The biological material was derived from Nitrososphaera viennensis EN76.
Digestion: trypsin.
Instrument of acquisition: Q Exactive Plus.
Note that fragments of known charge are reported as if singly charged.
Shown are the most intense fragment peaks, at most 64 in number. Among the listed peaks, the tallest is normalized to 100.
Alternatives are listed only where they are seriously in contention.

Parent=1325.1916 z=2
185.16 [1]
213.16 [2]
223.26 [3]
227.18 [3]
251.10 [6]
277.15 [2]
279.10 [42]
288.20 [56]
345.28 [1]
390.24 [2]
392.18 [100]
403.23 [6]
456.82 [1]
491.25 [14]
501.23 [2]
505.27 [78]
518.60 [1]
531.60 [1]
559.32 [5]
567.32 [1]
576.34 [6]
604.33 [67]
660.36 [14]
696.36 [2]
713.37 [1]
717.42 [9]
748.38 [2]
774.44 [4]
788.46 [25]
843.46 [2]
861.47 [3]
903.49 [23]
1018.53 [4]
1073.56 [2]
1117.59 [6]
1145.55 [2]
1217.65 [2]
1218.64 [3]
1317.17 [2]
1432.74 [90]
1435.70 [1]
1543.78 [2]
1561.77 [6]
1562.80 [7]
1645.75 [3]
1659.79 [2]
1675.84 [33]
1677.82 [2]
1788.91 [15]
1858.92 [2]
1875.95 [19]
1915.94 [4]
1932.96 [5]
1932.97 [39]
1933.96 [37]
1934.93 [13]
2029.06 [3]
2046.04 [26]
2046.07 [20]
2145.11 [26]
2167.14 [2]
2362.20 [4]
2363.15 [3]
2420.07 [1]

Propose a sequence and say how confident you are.
DYLIVIGSLNEPAFVDDKTGVDLR
Probability: 0.99

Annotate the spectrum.
392.18 is b3 | 1432.74 is y13 | 505.27 is b4 | 604.33 is b5 | 288.20 is y2 | 279.10 is b2 | 1675.84 is y15 | 2145.11 is y20 | 2046.04 is y19 | 788.46 is y7 | 903.49 is y8 | 1875.95 is y17 | 1788.91 is y16 | 660.36 is y6 | 717.42 is b6 | 403.23 is y3 | 1117.59 is y10 | 1561.77 is y14 | 251.10 is a2 | 576.34 is a5 | 559.32 is y5 | 1932.96 is y18 | 2362.20 is b22 | 774.44 is b7 | 1018.53 is y9 | 1915.94 is y18-NH3 | 227.18 is LI internal | 861.47 is b8 | 843.46 is b8-H2O | 390.24 is YLI internal | 213.16 is IV internal | 1543.78 is y14-H2O | 277.15 is YL internal | 1858.92 is y17-NH3 | 1217.65 is b11 | 185.16 is IV-CO internal

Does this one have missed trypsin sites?
missed=1; after K18.

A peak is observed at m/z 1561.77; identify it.
The ion y14 gives the peak at m/z 1561.77; it corresponds to the last 14 residues (EPAFVDDKTGVDLR), charge 1+.

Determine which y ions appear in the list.
y2, y3, y5, y6, y7, y8, y9, y10, y13, y14, y15, y16, y17, y18, y19 and y20.

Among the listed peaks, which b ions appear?
b2, b3, b4, b5, b6, b7, b8, b11 and b22.